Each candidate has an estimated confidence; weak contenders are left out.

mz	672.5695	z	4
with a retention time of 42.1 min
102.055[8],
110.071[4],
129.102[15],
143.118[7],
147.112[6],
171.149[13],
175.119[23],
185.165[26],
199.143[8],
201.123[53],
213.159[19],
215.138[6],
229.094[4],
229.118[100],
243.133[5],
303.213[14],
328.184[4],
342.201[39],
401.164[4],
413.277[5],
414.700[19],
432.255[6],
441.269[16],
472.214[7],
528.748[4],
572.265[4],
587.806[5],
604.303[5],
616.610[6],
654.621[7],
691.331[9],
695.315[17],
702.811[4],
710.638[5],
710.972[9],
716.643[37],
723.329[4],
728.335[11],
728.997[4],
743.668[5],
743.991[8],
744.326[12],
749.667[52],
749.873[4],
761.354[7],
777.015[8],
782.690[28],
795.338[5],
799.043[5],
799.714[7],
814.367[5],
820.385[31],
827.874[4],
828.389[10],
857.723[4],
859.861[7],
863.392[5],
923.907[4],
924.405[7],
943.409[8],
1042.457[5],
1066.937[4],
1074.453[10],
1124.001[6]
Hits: {"VEIVVGEDKENANM[Oxidation]SIDHSGDEKR": 0.99}
Modifications: oxidation on M14
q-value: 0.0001
Order not fixed by the main ion series: G6-E7, N11-A12, N13-M14, G20-D21
Annotated peaks:
m/z 102.055: imm(E)
m/z 110.071: imm(H)
m/z 171.149: int VV-28
m/z 175.119: y1
m/z 185.165: int IV-28
m/z 199.143: int VV
m/z 201.123: a2
m/z 213.159: int IV
m/z 215.138: int EI-28
m/z 229.118: b2
m/z 243.133: int EI
m/z 303.213: y2
m/z 342.201: b3
m/z 401.164: int VGED
m/z 413.277: a4
m/z 414.700: y7^2
m/z 432.255: y3
m/z 441.269: b4
m/z 472.214: y8^2
m/z 528.748: y9^2
m/z 572.265: y10^2
m/z 604.303: y5
m/z 654.621: y17^3
m/z 691.331: y6
m/z 695.315: b19^3
m/z 702.811: y12^2
m/z 716.643: y19^3
m/z 749.667: y20^3
m/z 782.690: y21^3
m/z 795.338: y14^2
m/z 820.385: y22^3
m/z 827.874: y15-64^2
m/z 828.389: y7
m/z 859.861: y15^2
m/z 863.392: y23^3
m/z 923.907: y16^2
m/z 924.405: y16^2 13C
m/z 943.409: y8
m/z 1042.457: y19-64^2
m/z 1074.453: y19^2
m/z 1124.001: y20^2

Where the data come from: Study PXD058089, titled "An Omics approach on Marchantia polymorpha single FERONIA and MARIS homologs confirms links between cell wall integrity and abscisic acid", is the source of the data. The sample originates from Marchantia polymorpha. Thalli with rhizoids ground, urea/DTT extraction, chloroform-methanol precipitation, trypsin digest; pooled library SCX StageTip fractionation; EASY-nLC 1200 C18 nanoLC, Q Exactive Plus, data-dependent Top15 HCD. Enzyme used for proteolysis: trypsin. Spectra were acquired by HCD fragmentation; the instrument was Q Exactive Plus.